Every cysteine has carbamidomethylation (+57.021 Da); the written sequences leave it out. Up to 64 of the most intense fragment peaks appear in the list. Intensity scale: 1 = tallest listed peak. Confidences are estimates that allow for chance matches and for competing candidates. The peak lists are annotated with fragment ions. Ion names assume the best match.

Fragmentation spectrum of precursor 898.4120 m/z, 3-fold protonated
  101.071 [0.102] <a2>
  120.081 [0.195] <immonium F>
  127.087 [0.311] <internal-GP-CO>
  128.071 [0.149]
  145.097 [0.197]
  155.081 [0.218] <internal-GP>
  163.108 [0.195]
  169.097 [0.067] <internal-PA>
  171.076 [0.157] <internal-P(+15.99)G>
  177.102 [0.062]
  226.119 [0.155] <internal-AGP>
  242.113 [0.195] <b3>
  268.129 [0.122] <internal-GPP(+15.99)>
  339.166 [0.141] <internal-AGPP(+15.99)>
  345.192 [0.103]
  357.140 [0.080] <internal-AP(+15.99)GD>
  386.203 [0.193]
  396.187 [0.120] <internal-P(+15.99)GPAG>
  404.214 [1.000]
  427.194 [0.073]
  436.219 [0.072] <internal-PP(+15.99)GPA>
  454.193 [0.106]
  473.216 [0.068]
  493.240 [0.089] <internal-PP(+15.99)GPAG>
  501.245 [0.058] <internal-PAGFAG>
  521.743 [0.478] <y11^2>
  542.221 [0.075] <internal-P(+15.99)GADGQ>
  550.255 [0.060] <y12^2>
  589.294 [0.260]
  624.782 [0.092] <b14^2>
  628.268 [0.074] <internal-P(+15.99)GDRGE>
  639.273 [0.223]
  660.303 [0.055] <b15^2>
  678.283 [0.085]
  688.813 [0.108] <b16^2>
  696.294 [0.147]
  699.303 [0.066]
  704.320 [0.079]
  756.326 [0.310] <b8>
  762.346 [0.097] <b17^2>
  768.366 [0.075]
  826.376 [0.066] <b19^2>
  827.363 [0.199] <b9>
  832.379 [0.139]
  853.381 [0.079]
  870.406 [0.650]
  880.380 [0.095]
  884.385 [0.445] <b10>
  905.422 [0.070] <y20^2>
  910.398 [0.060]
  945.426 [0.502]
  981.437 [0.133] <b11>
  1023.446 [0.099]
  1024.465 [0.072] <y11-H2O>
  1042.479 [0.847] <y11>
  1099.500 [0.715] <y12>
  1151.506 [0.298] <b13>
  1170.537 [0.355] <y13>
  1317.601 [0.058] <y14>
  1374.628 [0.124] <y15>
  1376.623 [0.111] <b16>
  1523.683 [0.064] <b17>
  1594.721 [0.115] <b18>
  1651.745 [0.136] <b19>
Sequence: GAP(+15.99)GDRGEAGPP(+15.99)GPAGFAGP(+15.99)P(+15.99)GADGQP(+15.99)GAK [35%]
Precursor neutral mass: 2692.214 Da

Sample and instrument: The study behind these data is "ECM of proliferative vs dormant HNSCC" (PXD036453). The study covers Homo sapiens and Mus musculus. Sample details: strain: HEp3; material: tumor xenograft; health: head and neck squamous cell carcinoma; tumor state: proliferative; extract: decellularized ECM-enriched insoluble fraction. enzyme=trypsin. Mass spectrometer: LTQ Orbitrap Velos.